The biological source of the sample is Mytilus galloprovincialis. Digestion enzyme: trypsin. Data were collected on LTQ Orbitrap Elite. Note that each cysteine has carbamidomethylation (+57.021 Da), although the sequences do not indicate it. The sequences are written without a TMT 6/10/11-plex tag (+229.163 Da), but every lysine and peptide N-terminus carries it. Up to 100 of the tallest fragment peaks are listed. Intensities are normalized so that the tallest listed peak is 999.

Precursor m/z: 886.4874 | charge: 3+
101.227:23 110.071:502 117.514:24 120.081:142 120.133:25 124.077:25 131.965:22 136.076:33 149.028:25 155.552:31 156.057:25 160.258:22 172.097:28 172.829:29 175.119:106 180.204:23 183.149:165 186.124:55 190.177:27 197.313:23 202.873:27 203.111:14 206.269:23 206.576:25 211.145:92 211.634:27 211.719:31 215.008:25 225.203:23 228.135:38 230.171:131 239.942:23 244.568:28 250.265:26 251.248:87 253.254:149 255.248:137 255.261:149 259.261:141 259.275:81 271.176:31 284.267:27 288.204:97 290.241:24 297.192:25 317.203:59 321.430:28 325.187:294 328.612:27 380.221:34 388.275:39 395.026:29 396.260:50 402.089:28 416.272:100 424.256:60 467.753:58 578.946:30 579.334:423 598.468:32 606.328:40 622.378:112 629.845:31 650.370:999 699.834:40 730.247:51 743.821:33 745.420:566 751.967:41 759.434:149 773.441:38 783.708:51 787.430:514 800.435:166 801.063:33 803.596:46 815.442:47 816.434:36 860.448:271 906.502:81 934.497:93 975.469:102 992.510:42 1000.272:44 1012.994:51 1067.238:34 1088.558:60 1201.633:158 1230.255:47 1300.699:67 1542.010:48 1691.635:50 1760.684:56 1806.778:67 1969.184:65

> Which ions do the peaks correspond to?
{"175.119": "y1 +R", "288.204": "y2 +I", "745.420": "y7", "860.448": "y8 +N[Deamidated]", "975.469": "y9 +D", "1088.558": "y10 +L", "1201.633": "y11 +L", "1300.699": "y12 +V", "317.203": "b1 +S", "416.272": "b2 +V", "579.334": "b3 +Y", "650.370": "b4 +A", "787.430": "b5 +H", "934.497": "b6 +F", "467.753": "b6++", "629.845": "b9++ +PIN", "271.176": "y2-NH3", "388.275": "a2", "622.378": "a4", "759.434": "a5", "906.502": "a6", "183.149": "PI-CO internal", "211.145": "PI internal", "228.135": "IN internal", "325.187": "PIN internal", "424.256": "PINV internal", "110.071": "imm(H)", "120.081": "imm(F)", "136.076": "imm(Y)", "230.171": "tag ion"}

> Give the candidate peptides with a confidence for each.
SVYAHFPINVVLLDN[Deamidated]GTAVEIR (confidence 0.99)

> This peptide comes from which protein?
Large ribosomal subunit protein uL6 (MGAL_10B005528, A0A8B6D5A0), residues 125 to 146.

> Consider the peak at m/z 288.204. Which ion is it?
It is y2 at m/z 288.204: the last 2 residues (IR), charge 1+.